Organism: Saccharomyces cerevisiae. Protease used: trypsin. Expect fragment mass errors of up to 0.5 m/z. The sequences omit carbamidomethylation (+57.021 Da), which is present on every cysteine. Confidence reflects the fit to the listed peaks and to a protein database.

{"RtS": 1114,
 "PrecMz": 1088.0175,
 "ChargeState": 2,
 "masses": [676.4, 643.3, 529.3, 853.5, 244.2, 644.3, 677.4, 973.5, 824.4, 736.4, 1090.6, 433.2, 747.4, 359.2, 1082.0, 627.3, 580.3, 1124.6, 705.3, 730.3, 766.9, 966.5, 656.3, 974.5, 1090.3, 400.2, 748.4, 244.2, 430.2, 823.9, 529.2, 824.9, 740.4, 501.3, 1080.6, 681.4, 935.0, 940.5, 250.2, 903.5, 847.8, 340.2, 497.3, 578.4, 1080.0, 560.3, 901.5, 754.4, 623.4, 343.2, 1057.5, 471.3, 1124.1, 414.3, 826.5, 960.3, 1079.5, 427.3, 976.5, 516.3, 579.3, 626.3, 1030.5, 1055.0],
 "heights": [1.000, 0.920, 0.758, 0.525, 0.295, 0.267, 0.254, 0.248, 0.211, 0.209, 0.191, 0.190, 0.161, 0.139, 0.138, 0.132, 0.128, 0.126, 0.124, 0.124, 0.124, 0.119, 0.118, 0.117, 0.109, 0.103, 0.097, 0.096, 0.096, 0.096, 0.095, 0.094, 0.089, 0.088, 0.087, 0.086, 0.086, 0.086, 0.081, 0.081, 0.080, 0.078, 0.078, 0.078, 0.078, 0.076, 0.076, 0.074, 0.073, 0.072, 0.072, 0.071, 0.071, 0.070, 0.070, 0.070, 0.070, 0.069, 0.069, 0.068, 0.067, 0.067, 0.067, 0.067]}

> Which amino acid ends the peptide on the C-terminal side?
That is lysine (K).

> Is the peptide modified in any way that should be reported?
No, none to report.

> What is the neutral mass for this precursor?
First m/z − 1.00728, then × 2: 2174.020 Da.

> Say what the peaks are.
y3 359.2; y6 676.4; y7 747.4; y9 973.5; y14²⁺ 766.9; y15²⁺ 823.9; y18²⁺ 966.5; b5 430.2; b6 529.3; b7 643.3; b8 740.4; b9 853.5; y7-NH3 730.3; b7-NH3 626.3; a6 501.3; b3 or y2 244.2; b7 M+1 644.3; y6 M+1 677.4; y7 M+1 748.4; y9 M+1 974.5

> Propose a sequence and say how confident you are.
SGVEGVNPIFSDPEAPGYDPK (prob. 99%)

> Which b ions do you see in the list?
b5, b6, b7, b8 and b9.

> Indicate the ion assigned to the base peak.
m/z 676.4 is assigned as y6, that is, the last 6 residues (PGYDPK), charge 1+.

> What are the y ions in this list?
y3, y6, y7, y9, y14, y15 and y18.